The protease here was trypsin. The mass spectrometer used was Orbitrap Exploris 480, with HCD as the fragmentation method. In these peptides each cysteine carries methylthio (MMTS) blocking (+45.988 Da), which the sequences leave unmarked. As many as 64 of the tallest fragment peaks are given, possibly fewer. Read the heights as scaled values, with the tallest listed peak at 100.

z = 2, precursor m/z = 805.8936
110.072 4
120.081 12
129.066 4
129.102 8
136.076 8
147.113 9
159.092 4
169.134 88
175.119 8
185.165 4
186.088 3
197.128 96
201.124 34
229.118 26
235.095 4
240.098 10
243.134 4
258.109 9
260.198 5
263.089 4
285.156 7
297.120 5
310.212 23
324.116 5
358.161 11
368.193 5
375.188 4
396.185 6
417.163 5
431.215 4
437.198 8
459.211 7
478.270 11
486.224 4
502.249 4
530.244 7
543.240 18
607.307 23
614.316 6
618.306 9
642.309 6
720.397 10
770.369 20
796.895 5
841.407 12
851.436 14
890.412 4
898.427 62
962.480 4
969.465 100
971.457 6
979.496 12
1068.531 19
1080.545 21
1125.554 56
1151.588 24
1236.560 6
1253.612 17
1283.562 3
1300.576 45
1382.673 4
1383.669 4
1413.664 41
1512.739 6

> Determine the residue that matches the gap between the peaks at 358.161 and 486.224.
The gap equals 128.063 and corresponds to glutamine (Q), which has a residue mass of 128.059.

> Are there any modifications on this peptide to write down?
No modifications to list.

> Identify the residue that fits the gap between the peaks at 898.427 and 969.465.
They sit 71.038 apart, and that matches alanine (A) (residue mass 71.037).

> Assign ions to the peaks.
129.066 int(AG) | 136.076 imm. Y | 175.119 y1 | 186.088 int(QG) | 201.124 a2 | 229.118 b2 | 235.095 int(LC-CO) | 240.098 int(EQ-H2O) | 243.134 int(LE) | 258.109 int(EQ) | 263.089 int(LC) | 285.156 int(QGV) | 324.116 y2 | 358.161 b3 | 437.198 y3 | 486.224 b4 | 543.240 b5 | 607.307 y5 | 614.316 a6 | 642.309 b6 | 770.369 b8 | 841.407 b9 | 898.427 y8 | 969.465 y9 | 1068.531 y10 | 1125.554 y11 | 1253.612 y12

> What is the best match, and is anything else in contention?
DLEQGVAGAYGLLCR
Est. probability: 0.99

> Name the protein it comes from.
Glyoxylate reductase/hydroxypyruvate reductase (Grhpr, A0A8J8XIM5), residues 88 to 102; it is shared, with other genes numbering 1.

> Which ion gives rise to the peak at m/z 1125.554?
m/z: 1125.554 | Ion: y11 | Description: the last 11 residues (GVAGAYGLLCR), charge 1+

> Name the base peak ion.
At m/z 969.465 the ion is y9, which denotes the last 9 residues (AGAYGLLCR), charge 1+.